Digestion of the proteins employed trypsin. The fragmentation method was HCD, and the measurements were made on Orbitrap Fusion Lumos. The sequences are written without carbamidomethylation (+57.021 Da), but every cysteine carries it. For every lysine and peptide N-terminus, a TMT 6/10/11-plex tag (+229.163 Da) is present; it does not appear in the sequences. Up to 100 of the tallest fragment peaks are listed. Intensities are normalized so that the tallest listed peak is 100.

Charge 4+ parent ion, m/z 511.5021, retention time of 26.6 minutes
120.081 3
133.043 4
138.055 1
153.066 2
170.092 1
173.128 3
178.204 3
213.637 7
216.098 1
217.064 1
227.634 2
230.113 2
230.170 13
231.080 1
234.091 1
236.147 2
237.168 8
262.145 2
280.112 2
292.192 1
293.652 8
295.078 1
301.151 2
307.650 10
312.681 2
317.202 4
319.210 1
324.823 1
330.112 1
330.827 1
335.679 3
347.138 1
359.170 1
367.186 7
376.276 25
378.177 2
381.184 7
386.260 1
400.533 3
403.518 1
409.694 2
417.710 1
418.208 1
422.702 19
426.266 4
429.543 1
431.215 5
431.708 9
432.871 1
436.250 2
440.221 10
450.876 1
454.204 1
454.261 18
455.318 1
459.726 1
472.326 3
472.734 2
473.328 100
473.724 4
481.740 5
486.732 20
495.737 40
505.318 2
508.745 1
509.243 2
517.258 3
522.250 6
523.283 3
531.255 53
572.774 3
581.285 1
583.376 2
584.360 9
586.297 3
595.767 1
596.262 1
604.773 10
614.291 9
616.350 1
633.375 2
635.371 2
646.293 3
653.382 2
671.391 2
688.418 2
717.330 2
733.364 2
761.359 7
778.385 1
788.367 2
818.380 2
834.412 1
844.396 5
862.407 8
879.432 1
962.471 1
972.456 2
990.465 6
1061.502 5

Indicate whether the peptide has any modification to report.
Yes, the peptide carries oxidation on M8 and oxidation on M9.

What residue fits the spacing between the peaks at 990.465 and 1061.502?
Spacing 71.037 -> alanine (A), residue mass 71.037.

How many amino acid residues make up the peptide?
Number of residues: 13.

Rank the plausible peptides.
SHCFTQAM[Oxidation]M[Oxidation]SQPK
Confidence: secure
Competing matches: none

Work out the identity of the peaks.
120.08 imm F
133.04 imm C(cam)
216.10 int SQ
227.63 b(2)^2
230.11 int TQ
230.17 cleaved tag
237.17 y(2)^2
295.08 int M[Oxidation]M[Oxidation]
301.15 int TQA
307.65 b(3)^2
317.20 b(1)
347.14 int QAM[Oxidation]
376.28 y(1)
381.18 b(4)^2
422.70 b(5)-18^2
426.27 a(2)
431.71 b(5)^2
436.25 b(2)-18
454.26 b(2)
455.32 y(2)-18
473.33 y(2)
486.73 b(6)-18^2
495.74 b(6)^2
522.25 b(7)-18^2
531.26 b(7)^2
583.38 y(3)-18
584.36 y(3)-17
586.30 a(3)
595.77 b(8)-18^2
596.26 b(8)-17^2
604.77 b(8)^2
614.29 b(3)
671.39 y(4)-17
688.42 y(4)
733.36 a(4)
761.36 b(4)
834.41 a(5)
844.40 b(5)-18
862.41 b(5)
962.47 a(6)
972.46 b(6)-18
990.47 b(6)
1061.50 b(7)